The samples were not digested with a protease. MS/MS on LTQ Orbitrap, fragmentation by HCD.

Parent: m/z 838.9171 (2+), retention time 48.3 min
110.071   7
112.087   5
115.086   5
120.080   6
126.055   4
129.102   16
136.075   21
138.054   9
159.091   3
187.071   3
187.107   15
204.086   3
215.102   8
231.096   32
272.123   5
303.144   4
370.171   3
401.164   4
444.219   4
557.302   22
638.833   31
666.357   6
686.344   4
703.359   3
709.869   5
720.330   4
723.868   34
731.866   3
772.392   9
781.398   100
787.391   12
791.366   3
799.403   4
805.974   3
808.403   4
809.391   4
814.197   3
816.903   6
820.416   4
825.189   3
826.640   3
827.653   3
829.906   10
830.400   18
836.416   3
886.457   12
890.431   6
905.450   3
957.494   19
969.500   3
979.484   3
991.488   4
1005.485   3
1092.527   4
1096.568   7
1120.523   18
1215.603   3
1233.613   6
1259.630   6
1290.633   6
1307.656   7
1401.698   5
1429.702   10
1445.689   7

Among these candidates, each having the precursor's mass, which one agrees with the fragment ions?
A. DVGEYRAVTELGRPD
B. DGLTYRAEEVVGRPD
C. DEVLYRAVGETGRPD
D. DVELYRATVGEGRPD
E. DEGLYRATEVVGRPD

DVGEYRAVTELGRPD (A). Matched b and y ions per candidate: 23 for A, 7 for B, 8 for C, 10 for D and 7 for E.

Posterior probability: 0.99
Ion assignments: 781.398 is y14++; 723.868 is b13++; 231.096 is y2+; 638.833 is y11++; 557.302 is y5+; 136.075 is Y immonium; 957.494 is y9+; 830.400 is prec-NH3++; 1120.523 is b10+; 187.107 is a2+; 787.391 is y7+; 886.457 is y8+; 829.906 is prec-H2O++; 1429.702 is b13-NH3+; 772.392 is b14++; 215.102 is b2+; 1096.568 is y10-NH3+; 1445.689 is y13-NH3+; 1259.630 is y11-NH3+; 1290.633 is b12+; 890.431 is b8+; 1233.613 is b11+; 112.087 is R-NH3 immonium; 272.123 is b3+; 720.330 is b6+; 686.344 is y6+; 444.219 is y4+; 401.164 is b4+; 991.488 is b9+; 1092.527 is a10+; 187.071 is int GE; 1215.603 is b11-H2O+; 370.171 is y3-NH3+; 731.866 is y13++; 791.366 is b7+; 703.359 is y12++